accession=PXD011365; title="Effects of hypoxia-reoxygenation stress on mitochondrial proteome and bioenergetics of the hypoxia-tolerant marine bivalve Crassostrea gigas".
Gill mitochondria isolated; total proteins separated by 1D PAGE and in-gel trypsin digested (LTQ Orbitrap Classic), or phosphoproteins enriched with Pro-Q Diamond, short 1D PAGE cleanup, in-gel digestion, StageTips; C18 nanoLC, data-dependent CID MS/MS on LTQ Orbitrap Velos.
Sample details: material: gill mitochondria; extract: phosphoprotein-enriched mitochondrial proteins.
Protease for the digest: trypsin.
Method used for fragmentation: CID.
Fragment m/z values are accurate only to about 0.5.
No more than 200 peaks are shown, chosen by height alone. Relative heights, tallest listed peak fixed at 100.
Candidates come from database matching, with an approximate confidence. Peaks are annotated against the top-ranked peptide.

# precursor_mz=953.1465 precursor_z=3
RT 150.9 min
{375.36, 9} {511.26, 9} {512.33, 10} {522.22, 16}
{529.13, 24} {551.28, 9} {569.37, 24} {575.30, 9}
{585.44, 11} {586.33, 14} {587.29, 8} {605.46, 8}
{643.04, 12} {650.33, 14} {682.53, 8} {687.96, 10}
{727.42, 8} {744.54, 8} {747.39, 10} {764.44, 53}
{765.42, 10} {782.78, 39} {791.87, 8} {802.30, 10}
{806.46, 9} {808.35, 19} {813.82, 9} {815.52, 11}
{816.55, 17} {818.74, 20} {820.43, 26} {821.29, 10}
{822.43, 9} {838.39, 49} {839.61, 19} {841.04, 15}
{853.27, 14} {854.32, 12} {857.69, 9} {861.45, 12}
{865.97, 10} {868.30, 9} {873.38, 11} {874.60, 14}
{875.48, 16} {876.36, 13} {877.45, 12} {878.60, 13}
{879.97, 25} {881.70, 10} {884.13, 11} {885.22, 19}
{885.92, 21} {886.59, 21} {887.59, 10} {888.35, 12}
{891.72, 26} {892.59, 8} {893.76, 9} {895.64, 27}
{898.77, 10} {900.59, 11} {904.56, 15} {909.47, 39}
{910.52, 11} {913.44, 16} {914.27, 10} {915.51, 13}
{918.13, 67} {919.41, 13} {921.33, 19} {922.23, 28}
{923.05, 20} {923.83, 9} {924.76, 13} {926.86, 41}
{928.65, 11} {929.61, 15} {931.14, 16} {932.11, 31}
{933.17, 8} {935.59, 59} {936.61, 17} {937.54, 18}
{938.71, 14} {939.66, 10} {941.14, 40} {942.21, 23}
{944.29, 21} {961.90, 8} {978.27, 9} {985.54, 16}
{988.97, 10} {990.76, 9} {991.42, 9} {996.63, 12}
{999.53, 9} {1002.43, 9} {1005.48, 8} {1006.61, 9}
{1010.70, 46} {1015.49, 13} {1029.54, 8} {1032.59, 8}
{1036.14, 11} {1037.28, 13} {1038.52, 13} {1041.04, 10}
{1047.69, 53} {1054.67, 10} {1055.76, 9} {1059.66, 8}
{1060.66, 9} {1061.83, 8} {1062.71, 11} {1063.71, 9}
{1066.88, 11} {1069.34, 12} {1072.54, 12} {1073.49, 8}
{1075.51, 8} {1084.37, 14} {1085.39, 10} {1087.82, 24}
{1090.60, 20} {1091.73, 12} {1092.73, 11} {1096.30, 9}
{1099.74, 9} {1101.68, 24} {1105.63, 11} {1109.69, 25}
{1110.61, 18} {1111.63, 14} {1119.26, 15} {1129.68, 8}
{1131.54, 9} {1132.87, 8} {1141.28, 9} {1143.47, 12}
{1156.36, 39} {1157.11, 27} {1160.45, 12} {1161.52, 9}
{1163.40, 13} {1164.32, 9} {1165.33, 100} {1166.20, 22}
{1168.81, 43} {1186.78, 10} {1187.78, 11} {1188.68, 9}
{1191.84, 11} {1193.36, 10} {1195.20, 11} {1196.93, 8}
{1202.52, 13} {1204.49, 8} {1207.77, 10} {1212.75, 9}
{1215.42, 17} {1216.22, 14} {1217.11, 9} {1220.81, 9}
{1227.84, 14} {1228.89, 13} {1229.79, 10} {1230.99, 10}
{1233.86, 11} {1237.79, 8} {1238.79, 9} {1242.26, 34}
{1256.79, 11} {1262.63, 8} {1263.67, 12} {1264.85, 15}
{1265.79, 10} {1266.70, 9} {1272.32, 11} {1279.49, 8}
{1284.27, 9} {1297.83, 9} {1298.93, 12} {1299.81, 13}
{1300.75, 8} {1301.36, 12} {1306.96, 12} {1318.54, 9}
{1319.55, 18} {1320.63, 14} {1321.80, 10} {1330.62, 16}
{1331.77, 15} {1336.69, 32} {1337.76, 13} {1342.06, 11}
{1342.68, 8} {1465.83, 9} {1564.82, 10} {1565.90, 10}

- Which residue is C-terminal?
  Arginine (R)

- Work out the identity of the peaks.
  y4 at 522.22, y5 at 650.33, y6 at 764.44, y8 at 1005.48, y10 at 1263.67, y17++ at 1010.70, y20++ at 1165.33, b5 at 529.13, b8 at 838.39, b9 at 909.47, b10 at 996.63, b11 at 1109.69, b13 at 1336.69, b14 at 1465.83, b17++ at 926.86, b19++ at 1047.69, b21++ at 1168.81, b22++ at 1242.26, b17-H2O++ at 918.13, y6 M+1 at 765.42, b9 M+1 at 910.52, b11 M+1 at 1110.61, b13 M+1 at 1337.76

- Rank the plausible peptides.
  1. TGELQPLVASLQVEEEEQLNQM(+15.99)LSR | 99%